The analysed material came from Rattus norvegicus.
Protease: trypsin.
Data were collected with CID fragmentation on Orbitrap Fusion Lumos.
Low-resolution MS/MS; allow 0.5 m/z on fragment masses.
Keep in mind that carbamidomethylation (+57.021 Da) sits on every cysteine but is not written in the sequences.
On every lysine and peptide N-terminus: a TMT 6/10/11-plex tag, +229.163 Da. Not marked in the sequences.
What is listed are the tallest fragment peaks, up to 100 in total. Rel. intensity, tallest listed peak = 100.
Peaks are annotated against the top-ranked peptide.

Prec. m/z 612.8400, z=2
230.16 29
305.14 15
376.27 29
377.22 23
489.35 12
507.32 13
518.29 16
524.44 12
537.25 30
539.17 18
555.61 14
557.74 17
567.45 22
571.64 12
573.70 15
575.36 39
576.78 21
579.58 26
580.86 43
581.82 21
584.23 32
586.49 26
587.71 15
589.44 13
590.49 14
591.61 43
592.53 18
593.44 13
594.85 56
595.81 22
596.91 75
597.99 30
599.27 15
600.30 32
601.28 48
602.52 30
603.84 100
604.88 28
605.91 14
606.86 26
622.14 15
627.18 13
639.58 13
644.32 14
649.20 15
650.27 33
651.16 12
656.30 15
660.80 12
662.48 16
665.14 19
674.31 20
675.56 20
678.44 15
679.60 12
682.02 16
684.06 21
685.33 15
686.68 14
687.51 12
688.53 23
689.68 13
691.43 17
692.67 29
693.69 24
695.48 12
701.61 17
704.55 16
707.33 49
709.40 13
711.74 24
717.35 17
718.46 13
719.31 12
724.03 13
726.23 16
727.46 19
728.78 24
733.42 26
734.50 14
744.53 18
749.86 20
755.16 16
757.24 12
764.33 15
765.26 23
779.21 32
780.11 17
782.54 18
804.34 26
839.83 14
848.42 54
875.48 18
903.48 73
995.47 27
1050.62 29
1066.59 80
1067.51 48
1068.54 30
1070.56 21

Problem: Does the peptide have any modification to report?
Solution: None to report.

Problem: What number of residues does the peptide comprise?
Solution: It contains 8 residues.

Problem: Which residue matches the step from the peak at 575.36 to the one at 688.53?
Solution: The separation is 113.17, consistent with leucine or isoleucine (L/I) at residue mass 113.08.

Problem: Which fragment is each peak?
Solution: 518.29 (y4), 575.36 (y5), 688.53 (y6), 848.42 (y7), 377.22 (b1), 537.25 (b2), 650.27 (b3), 707.33 (b4), 804.34 (b5), 903.48 (b6), 1050.62 (b7), 305.14 (y2-NH3), 603.84 (precursor-H2O++), 651.16 (b3 13C), 689.68 (y6 13C)

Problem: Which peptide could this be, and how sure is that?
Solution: FCIGPVFR
Posterior probability: 0.99
Also possible: nothing close

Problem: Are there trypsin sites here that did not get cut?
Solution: None were missed.

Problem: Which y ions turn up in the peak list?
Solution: y4, y5, y6 and y7.